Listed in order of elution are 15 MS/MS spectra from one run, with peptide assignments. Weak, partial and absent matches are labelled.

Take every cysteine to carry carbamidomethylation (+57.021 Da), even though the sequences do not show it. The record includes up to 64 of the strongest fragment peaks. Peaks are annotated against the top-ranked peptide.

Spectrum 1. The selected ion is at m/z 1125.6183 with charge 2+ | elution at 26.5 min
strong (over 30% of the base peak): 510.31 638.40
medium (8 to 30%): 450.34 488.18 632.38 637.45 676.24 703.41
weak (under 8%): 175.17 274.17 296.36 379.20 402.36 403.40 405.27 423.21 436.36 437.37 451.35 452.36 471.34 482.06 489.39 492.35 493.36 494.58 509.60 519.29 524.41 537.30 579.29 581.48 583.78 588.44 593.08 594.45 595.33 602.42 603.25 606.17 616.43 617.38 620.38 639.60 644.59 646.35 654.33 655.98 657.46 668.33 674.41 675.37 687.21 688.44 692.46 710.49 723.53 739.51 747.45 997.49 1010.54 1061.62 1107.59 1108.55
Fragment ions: 175.17 = y1, 632.38 = y5, 747.45 = b6
Suggested sequence: EQFNDLISALVKRTLLACR via the M+3 peak (very low, 30%)

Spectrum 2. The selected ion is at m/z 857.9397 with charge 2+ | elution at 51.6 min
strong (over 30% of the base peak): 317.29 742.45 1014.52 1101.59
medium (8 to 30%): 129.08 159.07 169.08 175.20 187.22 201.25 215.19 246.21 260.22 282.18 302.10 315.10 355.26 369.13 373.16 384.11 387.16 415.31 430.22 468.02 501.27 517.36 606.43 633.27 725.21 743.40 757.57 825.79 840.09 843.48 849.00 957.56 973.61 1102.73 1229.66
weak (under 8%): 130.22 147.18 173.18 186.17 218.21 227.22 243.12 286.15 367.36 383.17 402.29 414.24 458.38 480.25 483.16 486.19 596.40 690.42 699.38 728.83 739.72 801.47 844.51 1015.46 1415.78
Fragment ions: 175.20 = y1, 246.21 = y2, 317.29 = y3, 430.22 = y4, 517.36 = y5, 742.45 = y7, 843.48 = y8, 957.56 = y9, 1014.52 = y10, 1101.59 = y11, 1229.66 = y12, 1415.78 = y14, 801.47 = y16 2+, 201.25 = b2, 415.31 = b4, 486.19 = b5, 973.61 = b10, 606.43 = y12-H2O 2+, 699.38 = y14-H2O 2+, 282.18 = b3-H2O, 596.40 = b6-H2O, 173.18 = a2, 458.38 = a5, 849.00 = precursor-H2O 2+, 743.40 = y7 M+1, 1015.46 = y10 M+1, 1102.73 = y11 M+1
Suggested sequence: LSVN[+0.9840]AQSGNTPQSLAAR (very high, 98%)
Precursor error: +0.2 ppm
Share of listed intensity explained: 62%

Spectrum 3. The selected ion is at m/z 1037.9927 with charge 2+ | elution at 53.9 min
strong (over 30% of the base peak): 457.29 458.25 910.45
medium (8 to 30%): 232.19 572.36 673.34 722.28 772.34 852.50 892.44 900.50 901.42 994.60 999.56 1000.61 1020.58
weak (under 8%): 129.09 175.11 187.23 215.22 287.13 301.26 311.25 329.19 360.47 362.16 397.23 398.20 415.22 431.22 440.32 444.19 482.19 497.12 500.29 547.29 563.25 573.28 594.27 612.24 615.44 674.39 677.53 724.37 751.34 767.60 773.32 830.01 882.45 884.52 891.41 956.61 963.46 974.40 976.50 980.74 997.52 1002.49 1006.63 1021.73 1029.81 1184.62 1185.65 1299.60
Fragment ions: 175.11 = y1, 232.19 = y2, 457.29 = y4, 572.36 = y5, 673.34 = y6, 772.34 = y7, 900.50 = y8, 999.56 = y9, 500.29 = y9 2+, 1184.62 = y11, 1299.60 = y12, 215.22 = b2, 329.19 = b3, 444.19 = b4, 891.41 = b8, 440.32 = y4-NH3, 882.45 = y8-H2O, 311.25 = b3-H2O, 612.24 = b6-NH3, 187.23 = a2, 301.26 = a3, 458.25 = y4 M+1, 573.28 = y5 M+1, 674.39 = y6 M+1, 773.32 = y7 M+1
Suggested sequence: LTNN[+0.9840]GQFDGQVQVTDPQGR (moderate, 80%); or LTNNGQ[+0.9840]FDGQVQVTDPQGR (very low, 5%)

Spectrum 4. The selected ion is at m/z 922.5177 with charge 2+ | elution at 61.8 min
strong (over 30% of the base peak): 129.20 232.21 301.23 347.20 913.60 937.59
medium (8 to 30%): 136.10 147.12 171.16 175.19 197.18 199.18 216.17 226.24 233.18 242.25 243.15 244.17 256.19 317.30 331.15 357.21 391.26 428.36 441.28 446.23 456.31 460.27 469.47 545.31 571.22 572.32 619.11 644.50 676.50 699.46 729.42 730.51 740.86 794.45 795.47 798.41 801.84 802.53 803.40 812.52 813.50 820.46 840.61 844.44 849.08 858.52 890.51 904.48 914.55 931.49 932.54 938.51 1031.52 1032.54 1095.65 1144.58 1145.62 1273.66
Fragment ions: 175.19 = y1, 232.21 = y2, 347.20 = y3, 460.27 = y4, 802.53 = y7, 1031.52 = y9, 1144.58 = y10, 242.25 = b2, 357.21 = b3, 456.31 = b4, 571.22 = b5, 699.46 = b6, 812.52 = b7, 794.45 = b7-H2O, 428.36 = a4, 572.32 = b5 M+1
Suggested sequence: KIDVDKLTQTQLIN[+0.9840]GR via the M+1 peak (high, 90%)
Share of listed intensity explained: 27%

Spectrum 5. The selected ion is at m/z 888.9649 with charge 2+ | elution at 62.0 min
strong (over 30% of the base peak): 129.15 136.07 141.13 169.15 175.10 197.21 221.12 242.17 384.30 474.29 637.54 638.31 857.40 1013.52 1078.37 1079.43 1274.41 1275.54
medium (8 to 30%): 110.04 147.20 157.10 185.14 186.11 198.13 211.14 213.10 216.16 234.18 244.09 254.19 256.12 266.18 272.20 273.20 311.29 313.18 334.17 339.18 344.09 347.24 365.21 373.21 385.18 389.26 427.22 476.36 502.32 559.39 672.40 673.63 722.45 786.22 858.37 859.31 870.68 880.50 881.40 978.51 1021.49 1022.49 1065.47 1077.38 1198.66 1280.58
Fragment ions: 147.20 = y1, 234.18 = y2, 347.24 = y3, 978.51 = y9, 1065.47 = y10, 1280.58 = y12, 256.12 = b3, 384.30 = b4, 129.15 = y1-H2O, 216.16 = y2-H2O
Suggested sequence: AALQISQSGQ[+0.9840]TCALLSK (moderate, 75%)

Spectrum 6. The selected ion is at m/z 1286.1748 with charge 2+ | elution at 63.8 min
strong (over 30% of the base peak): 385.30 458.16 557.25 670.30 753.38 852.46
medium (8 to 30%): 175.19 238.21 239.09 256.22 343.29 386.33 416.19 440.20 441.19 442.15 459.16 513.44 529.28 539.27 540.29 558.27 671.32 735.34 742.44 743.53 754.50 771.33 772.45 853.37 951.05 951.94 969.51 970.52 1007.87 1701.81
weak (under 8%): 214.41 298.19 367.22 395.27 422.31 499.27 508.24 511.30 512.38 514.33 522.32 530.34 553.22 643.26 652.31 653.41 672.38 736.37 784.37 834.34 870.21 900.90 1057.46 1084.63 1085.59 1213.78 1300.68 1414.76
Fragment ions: 175.19 = y1, 385.30 = y3, 513.44 = y4, 742.44 = y6, 969.51 = y8, 1084.63 = y9, 951.05 = y17 2+, 1007.87 = y18 2+, 459.16 = b4, 558.27 = b5, 671.32 = b6, 367.22 = y3-H2O, 643.26 = a6, 386.33 = y3 M+1, 514.33 = y4 M+1, 672.38 = b6 M+1, 743.53 = y6 M+1, 970.52 = y8 M+1
Suggested sequence: [+43.0058]-VNSDVLTVSTVNSQDQVTQKPLR (very low, 30%)

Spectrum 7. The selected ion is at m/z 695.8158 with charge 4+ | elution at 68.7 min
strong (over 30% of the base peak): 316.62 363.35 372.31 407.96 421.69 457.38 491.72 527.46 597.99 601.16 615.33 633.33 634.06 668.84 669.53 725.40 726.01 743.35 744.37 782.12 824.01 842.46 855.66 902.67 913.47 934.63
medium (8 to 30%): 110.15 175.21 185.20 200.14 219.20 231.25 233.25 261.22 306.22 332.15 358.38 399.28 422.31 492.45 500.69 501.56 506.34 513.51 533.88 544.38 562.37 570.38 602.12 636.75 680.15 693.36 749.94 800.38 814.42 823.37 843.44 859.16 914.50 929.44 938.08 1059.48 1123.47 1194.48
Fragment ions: no assignments
Suggested sequence: unknown

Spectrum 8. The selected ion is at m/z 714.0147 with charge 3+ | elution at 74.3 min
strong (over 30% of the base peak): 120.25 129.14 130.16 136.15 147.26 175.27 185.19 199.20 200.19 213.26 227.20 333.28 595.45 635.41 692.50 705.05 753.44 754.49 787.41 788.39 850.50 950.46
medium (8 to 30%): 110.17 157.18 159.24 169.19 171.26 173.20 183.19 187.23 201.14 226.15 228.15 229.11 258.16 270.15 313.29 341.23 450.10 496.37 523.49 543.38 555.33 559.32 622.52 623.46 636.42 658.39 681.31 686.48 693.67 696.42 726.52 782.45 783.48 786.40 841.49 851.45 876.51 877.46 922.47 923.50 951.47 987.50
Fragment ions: 147.26 = y1, 333.28 = y2, 850.50 = y7, 595.45 = y10 2+, 270.15 = b2, 559.32 = b4, 658.39 = b5, 787.41 = b6, 950.46 = b7, 922.47 = a7, 129.14 = a1 or y1-H2O, 136.15 = immonium Y, 159.24 = immonium W, 788.39 = b6 M+1, 851.45 = y7 M+1, 951.47 = b7 M+1
Suggested sequence: RLECVEYPELGM[+15.9949]EAIWK via the M+1 peak (very high, 99%)
Share of listed intensity explained: 33%

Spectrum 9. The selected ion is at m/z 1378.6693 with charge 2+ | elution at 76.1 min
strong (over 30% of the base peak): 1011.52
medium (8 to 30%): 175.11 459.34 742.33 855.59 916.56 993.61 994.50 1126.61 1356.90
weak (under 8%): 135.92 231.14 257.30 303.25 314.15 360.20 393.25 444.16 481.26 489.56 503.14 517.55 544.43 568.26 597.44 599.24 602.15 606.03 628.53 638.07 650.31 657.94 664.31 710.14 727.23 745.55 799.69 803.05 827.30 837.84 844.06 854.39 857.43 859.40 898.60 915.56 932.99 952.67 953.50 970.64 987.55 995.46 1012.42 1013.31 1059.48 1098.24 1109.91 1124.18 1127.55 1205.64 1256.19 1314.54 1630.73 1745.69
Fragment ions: 175.11 = y1, 303.25 = y2, 360.20 = y3, 459.34 = y4, 742.33 = y7, 898.60 = y8, 1011.52 = y9, 1126.61 = y10, 1205.64 = y21 2+, 1256.19 = y22 2+, 1630.73 = b15, 1745.69 = b16, 993.61 = y9-H2O, 994.50 = y9-NH3, 135.92 = immonium Y, 995.46 = y9-NH3 M+1, 1012.42 = y9 M+1, 1127.55 = y10 M+1
Suggested sequence: TSGTGLLYSTFSHYDDIRPGEVGQR (high, 90%)
Precursor error: +1.4 ppm
Share of listed intensity explained: 52%
Specificity: one end was not made by the enzyme

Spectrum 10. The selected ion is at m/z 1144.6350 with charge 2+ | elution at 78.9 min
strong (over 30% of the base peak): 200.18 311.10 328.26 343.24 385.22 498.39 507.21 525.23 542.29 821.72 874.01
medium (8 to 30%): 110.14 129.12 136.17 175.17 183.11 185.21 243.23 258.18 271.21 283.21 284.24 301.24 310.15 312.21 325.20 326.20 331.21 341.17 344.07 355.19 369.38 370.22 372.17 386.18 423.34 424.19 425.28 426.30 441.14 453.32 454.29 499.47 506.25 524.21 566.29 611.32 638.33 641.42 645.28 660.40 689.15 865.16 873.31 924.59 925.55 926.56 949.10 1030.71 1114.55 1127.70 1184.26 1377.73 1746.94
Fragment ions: 175.17 = y1, 385.22 = y3, 498.39 = y4, 821.72 = y7, 689.15 = y12 2+, 200.18 = b2, 328.26 = b3, 441.14 = b4, 542.29 = b5, 271.21 = y2-NH3, 183.11 = b2-NH3, 310.15 = b3-H2O, 311.10 = b3-NH3, 423.34 = b4-H2O, 424.19 = b4-NH3, 524.21 = b5-H2O, 525.23 = b5-NH3, 611.32 = y5 or a6, 386.18 = y3 M+1
Suggested sequence: QAQLTPGQSPVCAQPLLIPLR via the M+1 peak (low, 50%); or QAQLTPGQSPVCAQ[+0.9840]PLLIPLR (low, 45%)

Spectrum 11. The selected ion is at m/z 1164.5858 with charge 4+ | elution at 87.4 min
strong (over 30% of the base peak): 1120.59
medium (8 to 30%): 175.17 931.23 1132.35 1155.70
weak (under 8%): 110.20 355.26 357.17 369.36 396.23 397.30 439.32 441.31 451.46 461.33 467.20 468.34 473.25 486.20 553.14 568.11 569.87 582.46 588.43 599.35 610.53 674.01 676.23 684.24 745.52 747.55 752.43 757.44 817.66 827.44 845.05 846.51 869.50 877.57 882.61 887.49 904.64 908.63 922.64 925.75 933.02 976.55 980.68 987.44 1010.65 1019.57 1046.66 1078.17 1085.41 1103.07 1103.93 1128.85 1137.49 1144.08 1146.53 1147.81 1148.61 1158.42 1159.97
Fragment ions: 175.17 = y1, 747.55 = y6, 846.51 = y7, 931.23 = y24 3+, 599.35 = b5, 757.44 = b7, 904.64 = b8, 1148.61 = b10, 1120.59 = a10 or y9-NH3, 110.20 = immonium H
Suggested sequence: QAFHDASFMLRPAHQQQVADILRDPQASEN[+0.9840]DKYVALQFLR (very low, 15%); or QAFHDASFMLRPAHQQQVADILR[+0.9840]DPQASENDKYVALQFLR (very low, 15%); or QAFHDASFMLRPAHQQQVADILRDPQ[+0.9840]ASENDKYVALQFLR (very low, 15%); or QAFHDASFMLRPAHQQQ[+0.9840]VADILRDPQASENDKYVALQFLR (very low, 10%)

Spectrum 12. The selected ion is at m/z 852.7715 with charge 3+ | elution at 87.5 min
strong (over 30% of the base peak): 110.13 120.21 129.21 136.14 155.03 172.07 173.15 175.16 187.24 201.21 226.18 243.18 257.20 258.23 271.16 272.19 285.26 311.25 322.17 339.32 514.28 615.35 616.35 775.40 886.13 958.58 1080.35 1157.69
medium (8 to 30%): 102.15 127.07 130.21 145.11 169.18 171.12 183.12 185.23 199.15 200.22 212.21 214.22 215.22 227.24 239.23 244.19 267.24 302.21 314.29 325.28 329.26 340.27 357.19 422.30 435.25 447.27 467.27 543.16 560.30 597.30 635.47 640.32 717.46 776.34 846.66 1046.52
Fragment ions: 175.16 = y1, 635.47 = y5, 958.58 = y17 2+, 1080.35 = y20 2+, 172.07 = b1, 285.26 = b2, 543.16 = b11 2+, 267.24 = b2-H2O, 467.27 = b4-H2O, 257.20 = a2, 136.14 = immonium Y
Suggested sequence: [+42.0106]-ELLSGVATNSAYLDGLM[+15.9949]KPYLSR (low, 40%)

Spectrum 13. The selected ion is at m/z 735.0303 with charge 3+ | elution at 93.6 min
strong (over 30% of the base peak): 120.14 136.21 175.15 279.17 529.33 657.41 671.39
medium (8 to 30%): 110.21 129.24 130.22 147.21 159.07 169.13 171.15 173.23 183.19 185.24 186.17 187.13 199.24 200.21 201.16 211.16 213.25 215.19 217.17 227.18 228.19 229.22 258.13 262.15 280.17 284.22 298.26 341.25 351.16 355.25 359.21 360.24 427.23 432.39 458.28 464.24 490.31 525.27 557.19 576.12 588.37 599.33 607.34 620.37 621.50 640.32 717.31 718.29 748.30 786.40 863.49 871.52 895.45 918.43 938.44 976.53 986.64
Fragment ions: 175.15 = y1, 748.30 = y7, 895.45 = y8, 557.19 = y10 2+, 863.49 = y15 2+, 183.19 = b3 2+, 607.34 = b5, 458.28 = y4-NH3, 717.31 = b6-H2O, 576.12 = y5 or y15 3+, 110.21 = immonium H, 120.14 = immonium F
Suggested sequence: LHNIEQQ[+0.9840]LLSMFGDTDGKR (very low, 30%); or LHNIEQ[+0.9840]QLLSMFGDTDGKR (very low, 30%); or LHNIEQQLLSMFGDTDGKR via the M+1 peak (very low, 15%)

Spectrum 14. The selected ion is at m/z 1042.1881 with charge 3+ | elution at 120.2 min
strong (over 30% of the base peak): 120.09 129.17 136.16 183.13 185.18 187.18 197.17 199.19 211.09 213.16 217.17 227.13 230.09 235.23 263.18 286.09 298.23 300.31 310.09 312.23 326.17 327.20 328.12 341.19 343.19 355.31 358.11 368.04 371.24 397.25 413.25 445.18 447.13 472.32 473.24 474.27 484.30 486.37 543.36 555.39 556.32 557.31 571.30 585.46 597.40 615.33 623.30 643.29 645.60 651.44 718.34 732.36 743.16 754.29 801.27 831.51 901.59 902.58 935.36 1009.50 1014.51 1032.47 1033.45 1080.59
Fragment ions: no assignments
Suggested sequence: none found

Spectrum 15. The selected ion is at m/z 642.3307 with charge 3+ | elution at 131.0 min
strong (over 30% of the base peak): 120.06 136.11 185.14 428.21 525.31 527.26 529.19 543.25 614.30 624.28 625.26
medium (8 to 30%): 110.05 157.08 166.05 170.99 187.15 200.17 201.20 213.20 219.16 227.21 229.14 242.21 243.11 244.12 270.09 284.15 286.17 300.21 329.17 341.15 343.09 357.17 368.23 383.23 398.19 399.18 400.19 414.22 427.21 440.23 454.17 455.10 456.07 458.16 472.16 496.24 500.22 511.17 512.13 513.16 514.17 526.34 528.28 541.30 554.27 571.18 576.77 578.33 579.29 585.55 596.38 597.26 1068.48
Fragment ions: 472.16 = y4, 543.25 = y5, 614.30 = y6, 357.17 = y7 2+, 242.21 = b2, 398.19 = b3, 527.26 = b4, 157.08 = y1-H2O, 454.17 = y4-H2O, 597.26 = y6-NH3, 428.21 = y9 2+ or b7 2+, 571.18 = y12 2+ or b10 2+, 528.28 = b4 M+1
Suggested sequence: KLREEQAQSAAVAAAQ[-17.0265]DR (low, 60%); or DAGINTDDIVALGLVYQF via the M+1 peak (very low, 5%)

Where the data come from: This one is from Salmonella phage SPN3US. Sample conditions: material: cells; medium: M9CA medium with glucose. enzyme=trypsin. The peptides were measured on Orbitrap Fusion Lumos. The fragment scans are low resolution (about ±0.5 m/z).